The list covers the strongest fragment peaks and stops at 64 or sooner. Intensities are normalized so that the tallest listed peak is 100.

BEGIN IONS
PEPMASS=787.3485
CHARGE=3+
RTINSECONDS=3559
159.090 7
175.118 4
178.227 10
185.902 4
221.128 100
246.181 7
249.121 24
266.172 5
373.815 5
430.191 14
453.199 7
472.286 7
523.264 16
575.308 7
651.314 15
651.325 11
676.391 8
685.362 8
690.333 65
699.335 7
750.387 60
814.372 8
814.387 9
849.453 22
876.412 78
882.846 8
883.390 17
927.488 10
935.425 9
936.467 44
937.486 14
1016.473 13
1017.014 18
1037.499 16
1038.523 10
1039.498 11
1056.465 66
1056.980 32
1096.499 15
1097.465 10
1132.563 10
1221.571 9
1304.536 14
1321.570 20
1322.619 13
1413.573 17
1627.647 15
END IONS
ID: TFFSIHDVDSN(+0.98)GYWDEAEVK
Confidence: 80%
Other possibilities: another sequence or form [20%]
Measured neutral mass: 2359.024 Da
Fragment annotation: imm W at 159.090 | a2 at 221.128 | y2 at 246.181 | b2 at 249.121 | y7-NH3²⁺ at 430.191 | y5 at 575.308 | y6 at 690.333 | y7 at 876.412 | y18²⁺ at 1056.465 | y9 at 1096.499 | b12-NH3 at 1304.536 | b12 at 1321.570 | y12 at 1413.573 | y14 at 1627.647

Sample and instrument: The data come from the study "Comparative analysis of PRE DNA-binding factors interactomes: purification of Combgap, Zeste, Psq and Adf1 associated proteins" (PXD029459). Biological source: Drosophila melanogaster. Sample conditions: strain: S2 cells; material: nuclear extract; extract: immunoprecipitation eluate. Digest: trypsin. Instrument | Orbitrap Fusion Lumos.